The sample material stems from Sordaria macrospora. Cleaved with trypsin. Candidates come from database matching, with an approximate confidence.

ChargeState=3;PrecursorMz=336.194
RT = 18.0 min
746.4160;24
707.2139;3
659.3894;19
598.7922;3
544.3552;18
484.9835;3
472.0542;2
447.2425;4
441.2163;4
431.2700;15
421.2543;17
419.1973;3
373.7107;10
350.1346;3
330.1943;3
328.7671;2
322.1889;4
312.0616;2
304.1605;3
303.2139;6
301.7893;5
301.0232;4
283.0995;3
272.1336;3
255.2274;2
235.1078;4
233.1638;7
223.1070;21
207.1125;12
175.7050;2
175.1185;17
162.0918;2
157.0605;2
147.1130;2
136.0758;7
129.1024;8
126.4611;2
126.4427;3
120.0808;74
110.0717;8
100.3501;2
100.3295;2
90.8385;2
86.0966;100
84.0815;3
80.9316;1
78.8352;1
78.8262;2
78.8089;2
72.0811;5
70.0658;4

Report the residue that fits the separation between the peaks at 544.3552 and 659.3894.
For a gap of 115.0342, the match is aspartate (D), with residue mass 115.0269.

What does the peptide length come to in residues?
Length: 8 residues.

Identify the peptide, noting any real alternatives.
IFSDLQKR
Conf.: confident, 99%

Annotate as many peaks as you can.
84.08  immonium K-NH3
86.10  immonium L/I
120.08  immonium F
175.12  y1
207.11  int. FS-CO
233.16  a2
235.11  int. FS
303.21  y2
330.19  y5++
350.13  int. FSD
373.71  y6++
431.27  y3
447.24  y7++
544.36  y4
659.39  y5
746.42  y6

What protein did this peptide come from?
Uncharacterized protein (SMACR_01474, A0A8S8ZUC3), residues 826 to 833.

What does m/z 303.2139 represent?
The peak at m/z 303.2139 is assigned to y2, which represents the last 2 residues (KR), charge 1+.